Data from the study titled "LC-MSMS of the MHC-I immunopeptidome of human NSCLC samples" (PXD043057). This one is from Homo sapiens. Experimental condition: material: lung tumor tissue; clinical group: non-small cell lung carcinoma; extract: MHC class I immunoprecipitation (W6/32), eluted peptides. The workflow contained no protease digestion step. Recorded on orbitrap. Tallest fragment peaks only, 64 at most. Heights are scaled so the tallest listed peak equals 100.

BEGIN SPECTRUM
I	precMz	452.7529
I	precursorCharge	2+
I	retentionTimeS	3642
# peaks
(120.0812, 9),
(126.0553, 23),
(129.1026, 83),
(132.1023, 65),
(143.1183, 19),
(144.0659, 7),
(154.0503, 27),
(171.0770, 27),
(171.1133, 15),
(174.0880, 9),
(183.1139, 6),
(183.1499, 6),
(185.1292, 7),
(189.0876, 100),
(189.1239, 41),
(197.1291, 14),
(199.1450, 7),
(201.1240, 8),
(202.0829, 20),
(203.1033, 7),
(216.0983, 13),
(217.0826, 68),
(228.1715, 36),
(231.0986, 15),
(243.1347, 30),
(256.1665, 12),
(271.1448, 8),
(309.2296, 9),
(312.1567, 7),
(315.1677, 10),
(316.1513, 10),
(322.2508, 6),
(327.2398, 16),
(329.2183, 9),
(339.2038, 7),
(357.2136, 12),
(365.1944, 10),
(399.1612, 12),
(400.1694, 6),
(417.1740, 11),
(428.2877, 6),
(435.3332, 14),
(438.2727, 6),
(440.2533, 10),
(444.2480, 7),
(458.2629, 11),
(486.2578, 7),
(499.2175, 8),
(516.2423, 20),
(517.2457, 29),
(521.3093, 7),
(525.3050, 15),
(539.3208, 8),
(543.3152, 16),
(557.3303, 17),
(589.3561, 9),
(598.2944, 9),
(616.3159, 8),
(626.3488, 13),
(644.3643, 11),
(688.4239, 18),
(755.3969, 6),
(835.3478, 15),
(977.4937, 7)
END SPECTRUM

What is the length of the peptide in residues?
The peptide has 8 residues.

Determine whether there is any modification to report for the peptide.
None.

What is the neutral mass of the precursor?
The value is 903.491 Da, the product of (m/z − 1.00728) and 2.

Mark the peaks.
132.1023 y1, 589.3561 y5, 688.4239 y6, 217.0826 b2, 316.1513 b3, 444.2480 b4, 543.3152 b5, 644.3643 b6, 243.1347 y2-H2O, 525.3050 b5-H2O, 626.3488 b6-H2O, 755.3969 b7-H2O, 189.0876 a2, 327.2398 int. VKV, 329.2183 int. KVT, 339.2038 int. EVK-H2O, 357.2136 int. EVK, 428.2877 int. VKVT, 458.2629 int. KVTE

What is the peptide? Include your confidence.
SEVKVTEL
How sure: 99%
Also possible: none in contention

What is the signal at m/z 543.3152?
The ion observed at m/z 543.3152 is b5. It represents the first 5 residues (SEVKV), charge 1+.

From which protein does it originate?
Phospholipid transfer protein (PLTP, P55058), residues 66 to 73.